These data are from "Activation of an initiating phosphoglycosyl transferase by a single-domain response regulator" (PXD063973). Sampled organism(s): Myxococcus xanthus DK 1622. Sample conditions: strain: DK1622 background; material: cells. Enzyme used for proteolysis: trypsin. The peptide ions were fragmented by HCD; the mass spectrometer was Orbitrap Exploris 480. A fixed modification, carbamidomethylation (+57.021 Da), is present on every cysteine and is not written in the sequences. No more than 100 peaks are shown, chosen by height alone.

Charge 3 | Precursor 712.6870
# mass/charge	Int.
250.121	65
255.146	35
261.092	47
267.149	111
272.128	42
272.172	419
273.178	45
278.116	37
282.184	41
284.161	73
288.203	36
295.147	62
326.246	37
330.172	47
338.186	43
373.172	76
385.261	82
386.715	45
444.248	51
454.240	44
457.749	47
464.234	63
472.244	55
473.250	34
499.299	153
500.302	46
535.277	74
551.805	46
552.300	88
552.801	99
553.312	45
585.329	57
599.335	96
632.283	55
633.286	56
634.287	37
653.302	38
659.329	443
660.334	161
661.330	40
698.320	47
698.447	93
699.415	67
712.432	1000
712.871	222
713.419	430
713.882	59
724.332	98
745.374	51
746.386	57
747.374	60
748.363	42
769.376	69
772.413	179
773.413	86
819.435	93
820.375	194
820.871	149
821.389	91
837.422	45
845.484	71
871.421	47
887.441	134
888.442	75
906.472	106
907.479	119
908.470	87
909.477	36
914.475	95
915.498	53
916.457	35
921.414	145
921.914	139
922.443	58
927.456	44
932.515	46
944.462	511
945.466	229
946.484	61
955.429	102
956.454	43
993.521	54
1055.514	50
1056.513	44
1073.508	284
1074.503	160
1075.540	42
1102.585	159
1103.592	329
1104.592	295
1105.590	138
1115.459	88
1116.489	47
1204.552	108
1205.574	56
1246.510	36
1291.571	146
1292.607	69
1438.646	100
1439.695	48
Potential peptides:
1. IIVTDGVFSMEGDICNLPR [confident, 99%]
Elemental formula: C92H150N24O30S2; Monoisotopic mass: 2135.0391 Da; Cleavages seen: 14 of 18; Taxon: Myxococcus xanthus
Fragment ions: 944.46 = y8, 659.33 = y5, 272.17 = y2, 1073.51 = y9, 945.47 = y8 isotope, 772.41 = y6, 660.33 = y5 isotope, 1074.50 = y9 isotope, 499.30 = y4, 1291.57 = y11, 887.44 = y7, 1204.55 = y10, 955.43 = y17^2, 1438.65 = y12, 599.34 = b6, 773.41 = y6 isotope, 385.26 = y3, 373.17 = internal VTDG, 888.44 = y7 isotope, 845.48 = b8, 769.38 = y13^2, 1055.51 = y9-H2O, 330.17 = y5^2, 932.52 = b9, 500.30 = y4 isotope, 273.18 = y2 isotope, 386.72 = y6^2, 1056.51 = y9-H2O isotope, 326.25 = b3, 255.15 = y2-NH3